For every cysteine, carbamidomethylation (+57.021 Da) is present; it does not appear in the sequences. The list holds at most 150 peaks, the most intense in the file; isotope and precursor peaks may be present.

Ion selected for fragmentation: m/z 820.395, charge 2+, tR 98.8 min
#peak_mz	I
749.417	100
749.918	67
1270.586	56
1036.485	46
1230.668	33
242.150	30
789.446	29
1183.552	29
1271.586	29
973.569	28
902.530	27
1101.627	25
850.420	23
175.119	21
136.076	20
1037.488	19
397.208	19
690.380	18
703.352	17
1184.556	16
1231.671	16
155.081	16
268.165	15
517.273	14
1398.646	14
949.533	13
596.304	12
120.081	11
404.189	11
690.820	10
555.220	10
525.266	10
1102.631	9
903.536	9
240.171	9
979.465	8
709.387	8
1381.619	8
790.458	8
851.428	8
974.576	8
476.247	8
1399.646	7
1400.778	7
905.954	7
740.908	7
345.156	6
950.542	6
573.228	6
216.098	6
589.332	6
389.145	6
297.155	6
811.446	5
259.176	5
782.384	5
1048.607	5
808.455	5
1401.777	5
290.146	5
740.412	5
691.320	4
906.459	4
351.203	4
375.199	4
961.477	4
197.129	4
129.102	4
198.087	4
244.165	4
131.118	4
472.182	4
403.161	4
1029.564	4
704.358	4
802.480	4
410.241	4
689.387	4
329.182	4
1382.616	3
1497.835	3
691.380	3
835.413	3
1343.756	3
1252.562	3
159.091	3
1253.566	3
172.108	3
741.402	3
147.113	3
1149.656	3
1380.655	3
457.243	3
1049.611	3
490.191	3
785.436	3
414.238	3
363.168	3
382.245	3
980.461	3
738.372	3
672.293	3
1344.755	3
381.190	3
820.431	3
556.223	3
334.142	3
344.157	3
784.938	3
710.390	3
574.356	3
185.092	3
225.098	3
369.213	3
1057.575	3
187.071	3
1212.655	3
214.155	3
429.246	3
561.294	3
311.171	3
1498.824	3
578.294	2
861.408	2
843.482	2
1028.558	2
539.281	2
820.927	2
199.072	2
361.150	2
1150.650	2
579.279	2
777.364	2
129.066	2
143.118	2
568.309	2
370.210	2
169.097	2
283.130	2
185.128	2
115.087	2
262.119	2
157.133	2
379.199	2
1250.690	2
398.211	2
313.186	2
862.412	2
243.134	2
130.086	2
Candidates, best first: {"GALQSFGEFWLNDR": 0.99}
PTMs: none | Chemical formula: C75H106N20O22 | Bonds covered: 12 of 13 | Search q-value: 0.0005 | Precursor neutral mass: 1638.775 Da | Order not shown by the fragments: G1-A2
Explained peaks: imm. F = 120.081; b2 = 129.066; imm. W = 159.091; y1 = 175.119; a3 = 214.155; b3 = 242.150; y2 = 290.146; int(LQS-H2O) = 311.171; int(ALQ) = 313.186; int(LQS) = 329.182; int(FGE) = 334.142; int(QSF-H2O) = 345.156; int(QSF) = 363.168; b4 = 370.210; y3 = 404.189; a5 = 429.246; b5 = 457.243; int(LQSF) = 476.247; y4 = 517.273; y11-H2O²⁺ = 690.820; y11-H2O²⁺ isotope = 691.320; y5 = 703.352; y5 isotope = 704.358; y6 = 850.420; y6 isotope = 851.428; y7 = 979.465; y7 isotope = 980.461; y8 = 1036.485; y8 isotope = 1037.488; y9 = 1183.552; y9 isotope = 1184.556; y10 = 1270.586; y10 isotope = 1271.586; y11-NH3 = 1381.619; y11-NH3 isotope = 1382.616; y11 = 1398.646; y11 isotope = 1399.646

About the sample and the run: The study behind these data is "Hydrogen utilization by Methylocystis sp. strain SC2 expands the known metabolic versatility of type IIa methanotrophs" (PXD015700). The sample material stems from Methylocystis hydrogenophila. Experimental condition: strain: SC2; material: cells. Digestion was done with trypsin. Spectra were acquired on Q Exactive.